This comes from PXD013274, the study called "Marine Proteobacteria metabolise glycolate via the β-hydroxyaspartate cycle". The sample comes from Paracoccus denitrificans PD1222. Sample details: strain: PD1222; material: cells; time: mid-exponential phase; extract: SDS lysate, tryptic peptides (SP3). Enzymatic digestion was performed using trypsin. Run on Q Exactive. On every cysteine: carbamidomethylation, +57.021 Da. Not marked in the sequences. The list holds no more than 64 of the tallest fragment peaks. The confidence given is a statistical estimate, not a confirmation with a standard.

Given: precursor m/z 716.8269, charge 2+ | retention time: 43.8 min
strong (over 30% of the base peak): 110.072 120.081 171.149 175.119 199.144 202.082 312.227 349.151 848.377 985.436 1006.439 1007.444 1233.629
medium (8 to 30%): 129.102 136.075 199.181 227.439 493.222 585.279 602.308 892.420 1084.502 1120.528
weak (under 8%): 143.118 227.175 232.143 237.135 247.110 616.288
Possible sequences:
* SNFVHMDCGPIR: 0.99
Modifications: only the fixed ones; Theoretical neutral mass: 1431.6387 Da; Mass error: +0.4 ppm; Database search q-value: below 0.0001; Taxon: Paracoccus denitrificans; Residues the ladder does not order: S1-N2, M6-D7, C8-I11
Peak identities:
immonium H 110.072
immonium F 120.081
y1 175.119
b2 202.082
VH internal 237.135
b3 349.151
y8++ 493.222
b5 585.279
y5 602.308
y10++ 616.288
y7 848.377
y8 985.436
y9 1084.502